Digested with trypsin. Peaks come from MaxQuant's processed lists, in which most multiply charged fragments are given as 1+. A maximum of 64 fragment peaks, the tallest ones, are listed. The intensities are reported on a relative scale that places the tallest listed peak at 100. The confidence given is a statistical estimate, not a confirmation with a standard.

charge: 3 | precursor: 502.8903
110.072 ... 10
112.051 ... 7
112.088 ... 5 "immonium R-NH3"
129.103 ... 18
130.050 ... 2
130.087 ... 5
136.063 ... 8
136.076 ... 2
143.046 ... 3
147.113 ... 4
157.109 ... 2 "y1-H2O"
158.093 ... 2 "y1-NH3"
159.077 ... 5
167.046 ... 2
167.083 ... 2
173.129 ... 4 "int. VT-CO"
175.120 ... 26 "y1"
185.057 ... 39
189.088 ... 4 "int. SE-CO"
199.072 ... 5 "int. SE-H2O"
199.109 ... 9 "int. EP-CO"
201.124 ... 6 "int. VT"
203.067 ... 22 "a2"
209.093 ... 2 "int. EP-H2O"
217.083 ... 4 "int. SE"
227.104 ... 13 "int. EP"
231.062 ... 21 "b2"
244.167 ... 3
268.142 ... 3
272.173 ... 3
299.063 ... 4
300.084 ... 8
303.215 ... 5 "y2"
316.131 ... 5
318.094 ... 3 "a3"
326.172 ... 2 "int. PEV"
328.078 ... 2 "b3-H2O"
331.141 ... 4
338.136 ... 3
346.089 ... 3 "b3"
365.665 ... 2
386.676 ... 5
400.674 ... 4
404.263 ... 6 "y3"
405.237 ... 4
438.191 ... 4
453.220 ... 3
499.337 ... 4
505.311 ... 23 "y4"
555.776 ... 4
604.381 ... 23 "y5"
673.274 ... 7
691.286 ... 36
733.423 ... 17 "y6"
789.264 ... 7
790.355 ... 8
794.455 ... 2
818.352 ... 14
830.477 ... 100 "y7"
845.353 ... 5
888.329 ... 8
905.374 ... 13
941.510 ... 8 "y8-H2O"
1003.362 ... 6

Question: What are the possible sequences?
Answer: DDDDSEPEVTTKR
Estimated confidence: high

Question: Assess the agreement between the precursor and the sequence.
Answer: m/z (calc) = 502.8900; error = +0.6 ppm.

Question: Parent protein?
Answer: Uncharacterized protein (A0A913WWE5), residues 2802 to 2814.

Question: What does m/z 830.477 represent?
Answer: At m/z 830.477 the ion is y7, which denotes the last 7 residues (PEVTTKR), charge 1+.

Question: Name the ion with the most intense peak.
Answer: The m/z 830.477 peak is y7, meaning the last 7 residues (PEVTTKR), charge 1+.